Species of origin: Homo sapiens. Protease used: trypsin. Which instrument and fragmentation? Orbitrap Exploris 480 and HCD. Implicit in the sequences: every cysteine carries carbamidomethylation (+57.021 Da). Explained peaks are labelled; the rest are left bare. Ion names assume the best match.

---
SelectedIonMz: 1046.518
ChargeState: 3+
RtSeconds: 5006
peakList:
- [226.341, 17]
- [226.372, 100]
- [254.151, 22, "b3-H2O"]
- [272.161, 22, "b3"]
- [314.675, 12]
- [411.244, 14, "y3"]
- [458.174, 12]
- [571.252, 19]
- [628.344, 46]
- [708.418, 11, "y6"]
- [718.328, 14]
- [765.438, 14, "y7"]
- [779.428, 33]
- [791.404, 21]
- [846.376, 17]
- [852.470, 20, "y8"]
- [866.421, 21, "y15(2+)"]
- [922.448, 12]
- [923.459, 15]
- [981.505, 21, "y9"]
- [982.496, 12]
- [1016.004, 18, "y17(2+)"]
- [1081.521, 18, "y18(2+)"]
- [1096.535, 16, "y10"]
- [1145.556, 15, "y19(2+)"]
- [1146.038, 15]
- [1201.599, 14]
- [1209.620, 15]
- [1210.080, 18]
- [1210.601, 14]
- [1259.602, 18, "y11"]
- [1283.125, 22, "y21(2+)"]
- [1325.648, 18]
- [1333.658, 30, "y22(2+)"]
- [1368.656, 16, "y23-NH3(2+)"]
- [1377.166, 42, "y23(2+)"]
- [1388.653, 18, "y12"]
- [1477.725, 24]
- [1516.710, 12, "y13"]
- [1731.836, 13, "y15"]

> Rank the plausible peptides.
LASLSTFQQMWISKQEYDESGPSIVHR 99%

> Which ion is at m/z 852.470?
m/z 852.470 is due to y8, that is, the last 8 residues (SGPSIVHR), charge 1+.

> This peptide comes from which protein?
Actin, cytoplasmic 2 (ACTG1, P63261), residues 346 to 372; the same sequence is also encoded elsewhere (other genes: 6).

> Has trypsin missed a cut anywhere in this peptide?
1 missed: after K14.

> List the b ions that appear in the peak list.
b3.